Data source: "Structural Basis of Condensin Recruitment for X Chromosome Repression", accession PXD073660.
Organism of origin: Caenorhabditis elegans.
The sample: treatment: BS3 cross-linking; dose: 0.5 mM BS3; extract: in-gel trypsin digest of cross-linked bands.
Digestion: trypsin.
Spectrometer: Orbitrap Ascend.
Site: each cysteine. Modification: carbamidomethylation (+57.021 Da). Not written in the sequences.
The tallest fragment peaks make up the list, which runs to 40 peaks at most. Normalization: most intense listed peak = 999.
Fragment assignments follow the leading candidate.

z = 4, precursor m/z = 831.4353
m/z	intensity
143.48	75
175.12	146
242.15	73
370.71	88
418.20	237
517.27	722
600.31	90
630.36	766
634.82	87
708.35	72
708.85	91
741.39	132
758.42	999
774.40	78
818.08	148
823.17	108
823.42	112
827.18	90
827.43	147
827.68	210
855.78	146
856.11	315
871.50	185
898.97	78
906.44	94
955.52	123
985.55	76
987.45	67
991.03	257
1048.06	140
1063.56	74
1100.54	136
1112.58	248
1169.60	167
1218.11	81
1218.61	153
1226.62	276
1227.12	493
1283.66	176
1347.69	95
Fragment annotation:
* 175.12 = y1
* 418.20 = y3
* 517.27 = y4
* 630.36 = y5
* 758.42 = y6
* 871.50 = y7
* 985.55 = y8
* 987.45 = b9
* 1100.54 = b10
* 600.31 = b11 2+
* 898.97 = b16 2+
* 955.52 = b17 2+
* 991.03 = b18 2+
* 1048.06 = b19 2+
* 1112.58 = b20 2+
* 1169.60 = b21 2+
* 1226.62 = b22 2+
* 818.08 = b22 3+
* 855.78 = b23 3+
* 741.39 = y6-NH3
* 370.71 = y6-H2O 2+
* 823.42 = y14-H2O 2+
* 634.82 = b12-H2O 2+
* 708.35 = b13-H2O 2+
* 708.85 = b13-NH3 2+
* 1218.11 = b22-NH3 2+
* 827.18 = prec-NH3 4+
* 242.15 = int. LQ
* 827.43 = prec-NH3 4+ isotope
* 827.68 = prec-NH3 4+ 2nd isotope
* 856.11 = b23 3+ isotope
* 1218.61 = b22-NH3 2+ isotope
* 1227.12 = b22 2+ isotope
Candidates:
- [Acetyl]-MGETVRPSSIVSFLLHIANENNLQIVQDR (very low, 35%)
Measured neutral mass: 3321.712 Da